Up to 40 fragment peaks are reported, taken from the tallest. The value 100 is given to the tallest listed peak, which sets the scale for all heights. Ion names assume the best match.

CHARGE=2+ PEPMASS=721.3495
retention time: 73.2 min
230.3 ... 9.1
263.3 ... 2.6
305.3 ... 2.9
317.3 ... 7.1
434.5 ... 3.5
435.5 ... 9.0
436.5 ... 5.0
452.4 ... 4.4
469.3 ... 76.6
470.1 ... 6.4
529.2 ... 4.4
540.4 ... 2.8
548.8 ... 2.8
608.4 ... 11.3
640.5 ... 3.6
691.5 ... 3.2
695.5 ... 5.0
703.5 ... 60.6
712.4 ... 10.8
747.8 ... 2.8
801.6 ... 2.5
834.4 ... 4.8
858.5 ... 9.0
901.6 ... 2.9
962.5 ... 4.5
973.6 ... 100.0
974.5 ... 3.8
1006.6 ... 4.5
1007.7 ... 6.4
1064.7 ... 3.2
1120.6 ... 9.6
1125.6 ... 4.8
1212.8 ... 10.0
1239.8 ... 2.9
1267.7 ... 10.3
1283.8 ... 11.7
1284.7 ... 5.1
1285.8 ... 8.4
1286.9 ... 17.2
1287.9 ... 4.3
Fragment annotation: y3 (469.3), y6 (834.4), y7 (962.5), y8 (1125.6), b1 (317.3), b3 (608.4), b4 (695.5), b5 (858.5), b6 (973.6), b7 (1120.6), b8 (1267.7), y2-NH3 (305.3), a8 (1239.8), prec-H2O²⁺ (712.4), b6 iso1 (974.5)
Assignment: (+229.16)-SYQSYDFFR
Est. probability: 99%
Modified residues: a TMT 6/10/11-plex tag on the N-terminus | Error: -2.2 ppm | Bonds covered: 8 of 8 | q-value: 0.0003 | Measured neutral mass: 1440.684 Da

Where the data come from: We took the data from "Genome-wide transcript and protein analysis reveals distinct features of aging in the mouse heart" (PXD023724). organism=Mus musculus. Proteolysis was carried out with trypsin. Fragmentation by CID; spectra measured on Orbitrap Fusion. Fragment m/z values are accurate only to about 0.5.